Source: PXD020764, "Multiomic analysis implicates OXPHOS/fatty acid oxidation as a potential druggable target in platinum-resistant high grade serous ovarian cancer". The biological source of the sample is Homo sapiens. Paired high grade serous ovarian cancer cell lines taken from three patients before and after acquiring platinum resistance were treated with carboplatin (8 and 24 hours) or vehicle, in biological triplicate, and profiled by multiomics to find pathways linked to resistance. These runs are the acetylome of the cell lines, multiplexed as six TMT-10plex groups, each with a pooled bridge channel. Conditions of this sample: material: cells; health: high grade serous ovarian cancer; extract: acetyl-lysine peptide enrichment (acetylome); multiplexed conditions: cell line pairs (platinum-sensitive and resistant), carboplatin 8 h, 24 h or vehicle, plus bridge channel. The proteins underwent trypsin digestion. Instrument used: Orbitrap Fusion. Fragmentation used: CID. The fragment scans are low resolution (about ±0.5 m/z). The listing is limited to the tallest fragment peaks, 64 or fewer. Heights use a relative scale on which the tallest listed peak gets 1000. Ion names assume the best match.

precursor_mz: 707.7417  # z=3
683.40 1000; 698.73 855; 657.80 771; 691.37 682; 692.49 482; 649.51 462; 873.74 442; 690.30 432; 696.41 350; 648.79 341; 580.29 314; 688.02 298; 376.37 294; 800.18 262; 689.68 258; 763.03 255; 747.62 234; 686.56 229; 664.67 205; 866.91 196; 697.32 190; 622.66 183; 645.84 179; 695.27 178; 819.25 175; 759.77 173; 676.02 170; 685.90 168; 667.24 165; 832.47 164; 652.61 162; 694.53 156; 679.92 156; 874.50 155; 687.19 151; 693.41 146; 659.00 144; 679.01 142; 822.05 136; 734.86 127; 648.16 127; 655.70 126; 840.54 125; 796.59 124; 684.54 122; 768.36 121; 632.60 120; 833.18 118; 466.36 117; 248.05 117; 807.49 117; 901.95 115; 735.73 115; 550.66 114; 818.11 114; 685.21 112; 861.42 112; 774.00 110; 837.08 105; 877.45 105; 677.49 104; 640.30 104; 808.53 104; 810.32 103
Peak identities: y(1) = 376.37, b(8)++ = 550.66, y(3) = 580.29, y(9)++ = 632.60, b(10)++ = 657.80, y(10)++ = 689.68, b(11)-H2O++ = 698.73, b(13)++ = 800.18, y(5) = 807.49, b(6)-H2O = 840.54, b(14)++ = 873.74
Possible sequences:
  [TMT6plex]-SQVISNAK[Acetyl]NTVQGFK[TMT6plex] | 95%
Formula: C88[13C]8H159N23[15N]2O28 | Monoisotopic mass: 2120.1995 Da | Intensity explained: 26% | Protein: Heat shock 70 kDa protein 4 (HSPA4, P34932) | Observed mass: 2120.203 Da